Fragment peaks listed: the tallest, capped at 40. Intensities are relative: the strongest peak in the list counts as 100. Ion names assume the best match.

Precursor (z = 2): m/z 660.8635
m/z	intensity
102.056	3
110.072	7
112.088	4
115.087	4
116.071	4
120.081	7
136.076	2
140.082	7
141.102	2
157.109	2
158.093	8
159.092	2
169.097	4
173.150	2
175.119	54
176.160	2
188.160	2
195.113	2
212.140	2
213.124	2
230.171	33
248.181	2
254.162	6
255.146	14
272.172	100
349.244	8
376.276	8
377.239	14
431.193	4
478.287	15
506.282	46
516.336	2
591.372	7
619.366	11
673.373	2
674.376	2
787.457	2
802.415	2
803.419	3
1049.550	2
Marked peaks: y1 +R = 175.119 | y2 +P = 272.172 | b1 +[+229.1629]-F = 377.239 | b2 +E = 506.282 | b3 +L = 619.366 | b5 +PA = 787.457 | b7 +FD = 1049.550 | y1-H2O = 157.109 | y1-NH3 = 158.093 | y2-H2O = 254.162 | y2-NH3 = 255.146 | a1 = 349.244 | a2 = 478.287 | a3 = 591.372 | int. PA-CO = 141.102 | int. PA = 169.097 | int. PAFD = 431.193 | immonium E = 102.056 | immonium R-NH3 = 112.088 | immonium F = 120.081 | tag ion = 230.171
Candidate peptides:
* [+229.1629]-FELPAFDPR, 99%
Formula: C60[13C]4H94N13[15N]O16
From protein: Bifunctional polynucleotide phosphatase/kinase (Pnkp, Q9JLV6)
Protein's organism: Mus musculus
Observed mass: 1319.712 Da

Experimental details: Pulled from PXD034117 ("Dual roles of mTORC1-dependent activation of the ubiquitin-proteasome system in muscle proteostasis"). The sample derives from Mus musculus. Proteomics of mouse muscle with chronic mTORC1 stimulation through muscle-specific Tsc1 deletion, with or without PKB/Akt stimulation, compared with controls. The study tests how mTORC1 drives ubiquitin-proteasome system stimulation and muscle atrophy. The sample: material: skeletal muscle. Digestion enzyme: trypsin. The instrument in this experiment was Q Exactive HF.